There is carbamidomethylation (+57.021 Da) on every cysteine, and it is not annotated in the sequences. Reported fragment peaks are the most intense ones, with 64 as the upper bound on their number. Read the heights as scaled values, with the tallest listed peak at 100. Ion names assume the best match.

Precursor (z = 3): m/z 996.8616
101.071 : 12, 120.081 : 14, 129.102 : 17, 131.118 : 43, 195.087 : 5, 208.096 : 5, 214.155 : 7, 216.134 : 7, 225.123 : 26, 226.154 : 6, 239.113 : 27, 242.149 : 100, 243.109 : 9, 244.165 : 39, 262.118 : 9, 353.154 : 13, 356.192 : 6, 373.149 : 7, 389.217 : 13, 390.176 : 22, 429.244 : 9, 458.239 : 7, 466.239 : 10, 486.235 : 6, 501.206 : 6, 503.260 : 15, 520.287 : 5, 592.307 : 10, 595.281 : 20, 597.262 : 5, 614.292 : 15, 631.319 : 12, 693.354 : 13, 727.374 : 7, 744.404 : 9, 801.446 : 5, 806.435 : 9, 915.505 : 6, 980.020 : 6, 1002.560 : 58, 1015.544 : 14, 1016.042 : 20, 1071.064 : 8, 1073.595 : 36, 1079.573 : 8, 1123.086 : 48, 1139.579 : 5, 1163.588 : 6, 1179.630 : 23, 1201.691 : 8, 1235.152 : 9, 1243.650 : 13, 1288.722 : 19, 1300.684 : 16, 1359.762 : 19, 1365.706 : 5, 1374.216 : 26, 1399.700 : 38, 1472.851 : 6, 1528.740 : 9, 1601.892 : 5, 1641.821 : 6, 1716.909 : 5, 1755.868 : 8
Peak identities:
ion	m/z
Imm-Q	101.07
Imm-F	120.08
y1-18	129.10
a2	214.16
int. SK	216.13
b2-17	225.12
y2-18	226.15
b2	242.15
int. NQ	243.11
y2	244.17
int. FN	262.12
int. NQL	356.19
b3	389.22
int. QFN	390.18
y4	429.24
b4-17	486.24
b4	503.26
y5	592.31
b5-17	614.29
b5	631.32
y6	693.35
b6-17	727.37
b6	744.40
y15(2+)	801.45
y7	806.44
y17(2+)	915.51
y18(2+)	980.02
y9	1002.56
y19(2+)	1015.54
y19(2+) 13C	1016.04
y20-17(2+)	1071.06
y10	1073.60
y20(2+)	1079.57
y21(2+)	1123.09
y22(2+)	1179.63
y11	1201.69
y23-17(2+)	1235.15
y23(2+)	1243.65
y12	1288.72
y24(2+)	1300.68
y13	1359.76
y25-17(2+)	1365.71
y25(2+)	1374.22
y14	1472.85
y15	1601.89
y16	1716.91
Plausible peptides:
  LQFNQLSQAELDELASKAPVLTYGQPK, 99%
Modified residues: none | Formula: C134H214N34O43 | Monoisotopic mass: 2987.5604 Da | Error: +0.9 ppm | Cleavages seen: 22 of 26 | Species: Homo sapiens | Stretches of unproven order: L1-Q2, P19-V20, G24-Q25, P26-K27

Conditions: The origin of the sample is Homo sapiens. Sample conditions: material: ejaculated spermatozoa. The protease here was trypsin. Fragmentation type: HCD.